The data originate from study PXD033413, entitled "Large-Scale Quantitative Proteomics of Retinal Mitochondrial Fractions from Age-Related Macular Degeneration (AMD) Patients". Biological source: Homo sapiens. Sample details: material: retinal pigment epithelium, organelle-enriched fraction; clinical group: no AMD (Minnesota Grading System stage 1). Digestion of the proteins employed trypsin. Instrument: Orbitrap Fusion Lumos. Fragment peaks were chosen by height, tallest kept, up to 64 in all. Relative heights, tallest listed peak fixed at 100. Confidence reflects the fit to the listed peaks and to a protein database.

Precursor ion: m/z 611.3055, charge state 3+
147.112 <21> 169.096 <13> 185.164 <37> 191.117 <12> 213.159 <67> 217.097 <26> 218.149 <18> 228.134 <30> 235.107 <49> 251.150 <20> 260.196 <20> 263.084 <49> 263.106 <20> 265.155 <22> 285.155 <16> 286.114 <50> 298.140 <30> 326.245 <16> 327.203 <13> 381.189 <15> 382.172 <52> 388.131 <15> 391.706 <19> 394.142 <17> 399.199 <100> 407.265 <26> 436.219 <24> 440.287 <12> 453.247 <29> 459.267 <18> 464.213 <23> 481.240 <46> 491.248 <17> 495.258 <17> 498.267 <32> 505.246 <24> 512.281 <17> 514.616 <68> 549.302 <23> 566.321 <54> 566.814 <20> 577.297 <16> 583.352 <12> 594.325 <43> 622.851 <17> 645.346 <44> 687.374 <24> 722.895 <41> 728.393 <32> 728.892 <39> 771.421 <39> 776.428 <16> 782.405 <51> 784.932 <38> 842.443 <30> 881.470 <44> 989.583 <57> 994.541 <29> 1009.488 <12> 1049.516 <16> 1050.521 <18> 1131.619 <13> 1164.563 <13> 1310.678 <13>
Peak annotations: 459.267 y(4); 645.346 y(5) +W; 782.405 y(6) +H; 391.706 y(6)²⁺; 881.470 y(7) +V; 1131.619 y(9) +HL; 622.851 y(10)²⁺ +L; 687.374 y(11)²⁺ +E; 722.895 y(12)²⁺ +A; 771.421 y(13)²⁺ +P; 514.616 y(13)³⁺; 388.131 b(3) +C(pyrocam)FP; 1050.521 b(9); 263.084 a(2); 285.155 internal NAV; 298.140 internal PAE
Match: C(pyrocam)FPAELHLVHWNAVR (confidence 75%)